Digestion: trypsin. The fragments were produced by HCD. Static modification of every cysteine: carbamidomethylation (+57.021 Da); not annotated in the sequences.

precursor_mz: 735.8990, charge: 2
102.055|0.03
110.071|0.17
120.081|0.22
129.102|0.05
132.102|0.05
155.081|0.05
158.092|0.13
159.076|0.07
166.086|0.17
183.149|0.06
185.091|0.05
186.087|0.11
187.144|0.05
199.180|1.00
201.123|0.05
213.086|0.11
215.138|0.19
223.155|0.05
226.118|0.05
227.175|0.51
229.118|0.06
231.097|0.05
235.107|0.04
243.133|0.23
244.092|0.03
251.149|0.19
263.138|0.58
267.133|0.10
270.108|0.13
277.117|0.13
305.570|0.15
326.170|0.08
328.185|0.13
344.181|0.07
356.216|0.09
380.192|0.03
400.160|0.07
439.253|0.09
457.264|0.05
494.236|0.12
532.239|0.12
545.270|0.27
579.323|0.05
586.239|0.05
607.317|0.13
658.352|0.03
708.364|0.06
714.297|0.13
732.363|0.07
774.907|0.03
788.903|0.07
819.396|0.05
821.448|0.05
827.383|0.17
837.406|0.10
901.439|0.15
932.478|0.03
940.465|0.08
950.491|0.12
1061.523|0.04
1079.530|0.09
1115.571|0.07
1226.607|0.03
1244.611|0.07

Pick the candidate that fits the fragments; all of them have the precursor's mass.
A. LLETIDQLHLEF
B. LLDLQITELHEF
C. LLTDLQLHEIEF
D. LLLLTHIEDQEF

The answer is A, LLETIDQLHLEF.

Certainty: 0.99
Annotation: 102.055: imm(E), 110.071: imm(H), 120.081: imm(F), 166.086: y1, 199.180: a2, 227.175: b2, 277.117: y2-H2O, 326.170: int(LET-H2O), 344.181: int(LET), 356.216: b3, 380.192: int(HLE), 439.253: b4-H2O, 457.264: b4, 494.236: int(DQLH), 545.270: y4, 658.352: y5, 901.439: y7, 1115.571: y9, 1226.607: y10-H2O, 1244.611: y10